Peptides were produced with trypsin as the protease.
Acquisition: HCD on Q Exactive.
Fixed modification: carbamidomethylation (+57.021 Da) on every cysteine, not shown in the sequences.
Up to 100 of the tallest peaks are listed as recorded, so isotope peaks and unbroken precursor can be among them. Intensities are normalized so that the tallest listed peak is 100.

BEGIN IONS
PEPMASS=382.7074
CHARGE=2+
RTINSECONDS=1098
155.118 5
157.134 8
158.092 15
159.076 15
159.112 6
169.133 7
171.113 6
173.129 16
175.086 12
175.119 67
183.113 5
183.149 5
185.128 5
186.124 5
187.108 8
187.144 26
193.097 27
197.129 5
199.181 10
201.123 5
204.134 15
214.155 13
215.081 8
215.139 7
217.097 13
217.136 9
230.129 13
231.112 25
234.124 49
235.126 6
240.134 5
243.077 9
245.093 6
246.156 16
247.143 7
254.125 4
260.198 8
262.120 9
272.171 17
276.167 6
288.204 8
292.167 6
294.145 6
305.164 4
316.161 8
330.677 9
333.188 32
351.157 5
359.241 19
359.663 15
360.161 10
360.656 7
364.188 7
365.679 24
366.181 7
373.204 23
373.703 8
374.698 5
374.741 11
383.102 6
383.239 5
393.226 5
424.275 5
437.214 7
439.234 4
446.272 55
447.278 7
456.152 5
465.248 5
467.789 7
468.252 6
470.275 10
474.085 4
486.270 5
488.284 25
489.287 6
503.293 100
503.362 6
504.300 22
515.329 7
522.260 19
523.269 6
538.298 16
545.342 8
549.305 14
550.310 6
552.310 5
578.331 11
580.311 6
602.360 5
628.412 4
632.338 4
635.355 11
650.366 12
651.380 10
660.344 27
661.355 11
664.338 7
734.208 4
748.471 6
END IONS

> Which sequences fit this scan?
NFGLGTR, firm

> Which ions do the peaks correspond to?
y(1)-NH3+ (158.092), y(1)+ (175.119), a(2)+ (234.124), a(2)+ 13C (235.126), b(2)-NH3+ (245.093), b(2)+ (262.120), y(2)+ (276.167), y(3)-NH3+ (316.161), y(3)+ (333.188), y(4)+ (446.272), y(4)+ 13C (447.278), y(5)-NH3+ (486.270), y(5)+ (503.293), y(5)+ 13C (504.300), y(6)+ (650.366)

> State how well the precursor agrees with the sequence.
Theoretical m/z 382.7061; mass error +3.3 ppm.